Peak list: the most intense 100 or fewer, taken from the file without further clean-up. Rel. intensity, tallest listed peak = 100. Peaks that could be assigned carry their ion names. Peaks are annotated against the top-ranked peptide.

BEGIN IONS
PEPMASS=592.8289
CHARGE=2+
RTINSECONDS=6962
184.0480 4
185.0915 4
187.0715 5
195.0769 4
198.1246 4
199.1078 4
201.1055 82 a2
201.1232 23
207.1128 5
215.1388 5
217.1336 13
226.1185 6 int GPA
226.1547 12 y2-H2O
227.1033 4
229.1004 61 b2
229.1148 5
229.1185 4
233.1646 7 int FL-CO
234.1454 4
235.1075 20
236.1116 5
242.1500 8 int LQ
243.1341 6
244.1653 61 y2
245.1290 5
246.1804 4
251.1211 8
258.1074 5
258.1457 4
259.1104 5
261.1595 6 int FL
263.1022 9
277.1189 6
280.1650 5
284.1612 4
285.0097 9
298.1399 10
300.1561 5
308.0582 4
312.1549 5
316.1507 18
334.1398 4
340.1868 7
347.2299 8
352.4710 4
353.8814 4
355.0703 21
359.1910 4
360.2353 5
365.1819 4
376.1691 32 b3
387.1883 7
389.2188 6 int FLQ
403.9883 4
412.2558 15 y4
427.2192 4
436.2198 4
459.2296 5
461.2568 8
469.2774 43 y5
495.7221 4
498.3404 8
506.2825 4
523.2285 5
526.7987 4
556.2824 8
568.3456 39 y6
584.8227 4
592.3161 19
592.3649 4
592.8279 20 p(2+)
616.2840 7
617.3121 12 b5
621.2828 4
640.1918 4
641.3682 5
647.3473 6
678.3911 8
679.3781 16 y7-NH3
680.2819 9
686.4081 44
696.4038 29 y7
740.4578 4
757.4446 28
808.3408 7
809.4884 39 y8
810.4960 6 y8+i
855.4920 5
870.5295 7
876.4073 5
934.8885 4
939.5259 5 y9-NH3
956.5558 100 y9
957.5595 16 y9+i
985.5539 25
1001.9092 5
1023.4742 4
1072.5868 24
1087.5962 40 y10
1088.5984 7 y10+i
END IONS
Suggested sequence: PMFLQVGPAPK 99%
Modifications: none; Elemental formula: C56H89N13O13S; Matched intensity: 54%; Cleavages seen: 8 of 10; Source protein: Ferritin (ftn, Q8KBP5); Protein positions: 173-183; Taxon: Chlorobaculum tepidum; Precursor neutral mass: 1183.643 Da; Residues the ladder does not order: P8-A9, P10-K11

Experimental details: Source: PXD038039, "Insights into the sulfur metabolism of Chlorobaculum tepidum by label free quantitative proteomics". organism=Chlorobaculum tepidum TLS. Label-free proteomics of the green sulfur bacterium Chlorobaculum tepidum at different metabolic states: sulfur production (10 h), start (20 h) and end (40 h) of sulfur consumption after incubation. Whole cell lysates and purified extracellular sulfur globules were analysed. Sample details: material: whole cell lysate; time: 20 hours post incubation. The peptides result from digestion with trypsin. Fragmentation was carried out by HCD.